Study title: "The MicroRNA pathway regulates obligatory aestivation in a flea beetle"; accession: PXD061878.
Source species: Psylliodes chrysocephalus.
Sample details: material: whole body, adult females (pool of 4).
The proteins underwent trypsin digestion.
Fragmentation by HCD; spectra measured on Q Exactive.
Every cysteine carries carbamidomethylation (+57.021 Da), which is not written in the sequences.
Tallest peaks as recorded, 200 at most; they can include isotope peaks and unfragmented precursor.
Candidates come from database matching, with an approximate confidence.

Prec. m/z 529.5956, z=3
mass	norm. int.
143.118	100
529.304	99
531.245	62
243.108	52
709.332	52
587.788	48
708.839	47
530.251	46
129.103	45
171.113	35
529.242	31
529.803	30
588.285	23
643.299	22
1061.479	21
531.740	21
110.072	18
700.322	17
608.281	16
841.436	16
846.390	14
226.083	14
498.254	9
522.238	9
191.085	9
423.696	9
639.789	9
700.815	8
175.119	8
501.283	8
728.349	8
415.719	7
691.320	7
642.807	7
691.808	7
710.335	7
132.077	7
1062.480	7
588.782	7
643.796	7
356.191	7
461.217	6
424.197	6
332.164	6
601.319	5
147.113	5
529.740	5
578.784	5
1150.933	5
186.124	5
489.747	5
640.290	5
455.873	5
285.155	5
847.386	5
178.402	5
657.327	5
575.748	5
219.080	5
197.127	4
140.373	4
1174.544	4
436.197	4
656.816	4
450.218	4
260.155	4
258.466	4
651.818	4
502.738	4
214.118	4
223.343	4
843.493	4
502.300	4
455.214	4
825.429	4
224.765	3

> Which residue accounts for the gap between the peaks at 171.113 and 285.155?
Here the gap is 114.042, a match for asparagine (N) with its residue mass of 114.043.

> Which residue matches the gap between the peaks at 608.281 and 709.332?
Taking the difference yields 101.051, in agreement with threonine (T), residue mass 101.048.

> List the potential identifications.
AVNQLGSAHTSSCVR, confident, 99%

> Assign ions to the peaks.
immonium H 110.07, a2 143.12, b2 171.11, y1 175.12, int. VN-CO 186.12, int. VN 214.12, int. NQ 243.11, b3 285.16, int. NQL 356.19, y7²⁺ 423.70, y7²⁺ 13C 424.20, y8-H2O²⁺ 450.22, y9²⁺ 502.74, y10-H2O²⁺ 522.24, y10²⁺ 531.25, y11-H2O²⁺ 578.78, y11²⁺ 587.79, y11²⁺ 13C 588.29, y11²⁺ 13C2 588.78, y5 608.28, y12-H2O²⁺ 642.81, y12-NH3²⁺ 643.30, y12-NH3²⁺ 13C 643.80, y12²⁺ 651.82, y6-H2O 691.32, y13-NH3²⁺ 700.32, y13²⁺ 708.84, y6 709.33, y6 13C 710.34, y7 846.39, y7 13C 847.39, y10 1061.48, y10 13C 1062.48

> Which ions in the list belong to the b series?
b2 and b3.

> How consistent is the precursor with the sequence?
Calculation gives m/z 529.5950, hence an error of +1.2 ppm.